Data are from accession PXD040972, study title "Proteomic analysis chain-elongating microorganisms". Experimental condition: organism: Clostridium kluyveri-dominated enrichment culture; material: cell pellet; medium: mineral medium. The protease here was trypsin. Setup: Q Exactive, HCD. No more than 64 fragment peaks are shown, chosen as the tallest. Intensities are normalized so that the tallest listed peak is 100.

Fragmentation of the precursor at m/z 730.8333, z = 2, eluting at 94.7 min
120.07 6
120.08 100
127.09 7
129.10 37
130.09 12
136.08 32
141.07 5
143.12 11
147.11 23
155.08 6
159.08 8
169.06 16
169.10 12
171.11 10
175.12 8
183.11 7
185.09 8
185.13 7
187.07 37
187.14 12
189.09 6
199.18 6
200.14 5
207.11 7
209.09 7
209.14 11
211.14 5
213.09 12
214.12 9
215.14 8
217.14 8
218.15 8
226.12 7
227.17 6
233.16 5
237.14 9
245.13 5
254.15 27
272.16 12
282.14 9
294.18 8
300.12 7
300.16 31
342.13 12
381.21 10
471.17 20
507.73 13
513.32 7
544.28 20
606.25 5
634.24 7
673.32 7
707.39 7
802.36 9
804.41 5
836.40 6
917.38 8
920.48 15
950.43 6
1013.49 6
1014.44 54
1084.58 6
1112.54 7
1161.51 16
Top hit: EGIFPDEEYSFK (secure, 99%)
PTMs: none
Monoisotopic mass: 1459.6507 Da
Precursor error: +0.9 ppm
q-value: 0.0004
Order not shown by the fragments: E1-G2, E8-Y9
Ion assignments:
  120.08 imm(F)
  1014.44 y8
  129.10 y1-H2O
  187.07 b2
  136.08 imm(Y)
  300.16 b3
  147.11 y1
  544.28 b5
  169.06 b2-H2O
  1161.51 y9
  507.73 y8²⁺
  130.09 y1-NH3
  272.16 a3
  342.13 internal PDE
  213.09 internal PD
  143.12 internal GI-CO
  381.21 y3
  171.11 internal GI
  282.14 b3-H2O
  802.36 y6
  185.09 internal PD-CO
  294.18 y2
  159.08 a2
  217.14 internal FP-CO
  634.24 internal PDEEY
  673.32 y5
  245.13 internal FP